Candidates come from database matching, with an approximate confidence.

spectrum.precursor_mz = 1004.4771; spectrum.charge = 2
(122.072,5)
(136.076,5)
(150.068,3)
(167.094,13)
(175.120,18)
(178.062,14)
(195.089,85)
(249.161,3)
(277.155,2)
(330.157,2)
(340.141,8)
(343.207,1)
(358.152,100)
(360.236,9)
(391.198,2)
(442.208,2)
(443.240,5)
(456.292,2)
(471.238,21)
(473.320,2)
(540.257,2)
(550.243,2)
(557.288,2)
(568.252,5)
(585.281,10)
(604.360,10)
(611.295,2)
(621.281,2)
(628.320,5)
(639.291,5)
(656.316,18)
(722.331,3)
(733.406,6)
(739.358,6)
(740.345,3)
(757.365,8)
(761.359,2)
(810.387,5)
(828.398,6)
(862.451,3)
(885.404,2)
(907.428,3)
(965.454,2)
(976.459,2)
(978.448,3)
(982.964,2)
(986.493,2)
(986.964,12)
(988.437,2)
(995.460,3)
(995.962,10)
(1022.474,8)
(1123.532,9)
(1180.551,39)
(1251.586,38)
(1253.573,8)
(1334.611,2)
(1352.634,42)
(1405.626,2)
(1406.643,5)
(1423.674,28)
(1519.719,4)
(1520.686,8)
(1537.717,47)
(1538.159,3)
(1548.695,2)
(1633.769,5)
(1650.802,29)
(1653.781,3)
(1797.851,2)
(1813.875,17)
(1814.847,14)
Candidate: GHYLNATAGTC(+57.02)EEMIK(+57.02)R, tentative, 45%; or GHYLNATAGTC(+57.02)EEMLK(+57.02)R, tentative, 45%
Mass alone cannot separate the I and L versions.
Ion assignments for the leading candidate:
  136.076 Imm-Y
  167.094 a2
  175.120 y1
  195.089 b2
  249.161 int. YL-CO
  277.155 int. YL
  330.157 a3
  340.141 b3-H2O
  343.207 y2-NH3
  358.152 b3
  360.236 y2
  391.198 int. YLN
  443.240 a4
  456.292 y3-NH3
  471.238 b4
  473.320 y3
  557.288 a5
  568.252 b5-NH3
  585.281 b5
  604.360 y4
  628.320 a6
  639.291 b6-NH3
  656.316 b6
  733.406 y5
  739.358 b7-H2O
  740.345 b7-NH3
  757.365 b7
  810.387 b8-H2O
  828.398 b8
  862.451 y6
  907.428 y15++
  995.460 prec-H2O++
  995.962 prec-NH3++
  1022.474 y7
  1123.532 y8
  1180.551 y9
  1251.586 y10
  1334.611 y11-H2O
  1352.634 y11
  1406.643 y12-NH3
  1423.674 y12
  1519.719 y13-H2O
  1520.686 y13-NH3
  1537.717 y13
  1633.769 y14-NH3
  1650.802 y14
  1813.875 y15

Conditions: Species sampled: Arabidopsis thaliana. Experimental condition: strain: Col-0; genotype: wild type; material: seedlings (cotyledons); treatment: none (no lincomycin); time: 6 days after sowing; extract: soluble protein fraction. Digestion: trypsin. Spectrometer: Q Exactive.